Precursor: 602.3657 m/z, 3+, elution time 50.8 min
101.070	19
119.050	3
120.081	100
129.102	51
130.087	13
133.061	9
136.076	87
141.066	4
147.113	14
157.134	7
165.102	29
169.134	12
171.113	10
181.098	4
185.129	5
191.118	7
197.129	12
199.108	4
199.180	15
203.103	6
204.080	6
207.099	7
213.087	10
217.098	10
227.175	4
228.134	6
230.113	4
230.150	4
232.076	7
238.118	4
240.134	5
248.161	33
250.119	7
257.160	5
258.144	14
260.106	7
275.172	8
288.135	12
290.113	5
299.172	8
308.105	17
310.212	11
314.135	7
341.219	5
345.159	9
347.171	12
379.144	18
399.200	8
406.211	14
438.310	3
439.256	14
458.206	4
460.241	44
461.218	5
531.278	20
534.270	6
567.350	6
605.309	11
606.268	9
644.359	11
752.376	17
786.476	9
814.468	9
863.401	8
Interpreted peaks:
147.11,y1 +K
248.16,y2 +T
460.24,y4 +PD
531.28,y5 +A
644.36,y6 +L
814.47,y8 +GL
227.18,b2 +II
129.10,y1-H2O
130.09,y1-NH3
230.15,y2-H2O
169.13,b3-H2O++
199.18,a2
310.21,int. PVL
314.14,int. PDT
438.31,int. IKPV
439.26,int. PVLE
Leading candidate: IIKPVLEPTGLLAPDTK
Confidence in the match: 90%
PTMs: none
Monoisotopic mass: 1804.0710 Da
Mass error: +2.4 ppm
Share of listed intensity explained: 31%
Cleavages seen: 7 of 16
Protein: S-adenosylmethionine synthase (metK, S6A5A6)
Order not shown by the fragments: K3-T9, G10-L11, P14-D15
Apparently also in the isolation window: FC[Carbamidomethyl]ALNYGTQFAQMQK/3 at m/z 602.95, with y2 275.17, b2 308.11, b3 379.14, y3 406.21, y4 534.27, y5 605.31, b5 606.27, y6 752.38

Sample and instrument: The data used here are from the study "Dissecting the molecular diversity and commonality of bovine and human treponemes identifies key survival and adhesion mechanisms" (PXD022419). Conditions of this sample: organism: Treponema pedis; material: cell pellet. Enzymatic digestion was performed using trypsin. Instrument = Q Exactive.